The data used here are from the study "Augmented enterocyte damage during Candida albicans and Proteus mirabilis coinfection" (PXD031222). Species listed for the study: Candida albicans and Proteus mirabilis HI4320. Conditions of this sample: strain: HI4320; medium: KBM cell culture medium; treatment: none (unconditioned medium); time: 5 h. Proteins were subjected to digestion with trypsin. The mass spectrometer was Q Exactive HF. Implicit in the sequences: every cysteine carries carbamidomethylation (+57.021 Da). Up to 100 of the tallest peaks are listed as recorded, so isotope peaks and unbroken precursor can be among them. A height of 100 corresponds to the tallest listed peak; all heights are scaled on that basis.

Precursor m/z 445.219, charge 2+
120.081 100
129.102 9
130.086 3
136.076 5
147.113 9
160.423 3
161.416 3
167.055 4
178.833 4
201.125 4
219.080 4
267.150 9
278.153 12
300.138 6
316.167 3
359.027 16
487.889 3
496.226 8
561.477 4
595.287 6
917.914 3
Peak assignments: immonium F (120.081), y2 (278.153), y1 (147.113), a2 (267.150), y1-H2O (129.102), y4 (496.226), y5 (595.287), internal-SM (219.080), y1-NH3 (130.086)
Candidate: FFVSMMK (98%)
Elemental formula: C42H64N8O9S2 | Share of listed intensity explained: 73% | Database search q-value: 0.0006 | Protein match: Formate dehydrogenase-O, major subunit (fdoG, B4F0S4) | Location: 503-509 | Organism: Proteus mirabilis | Observed mass: 888.423 Da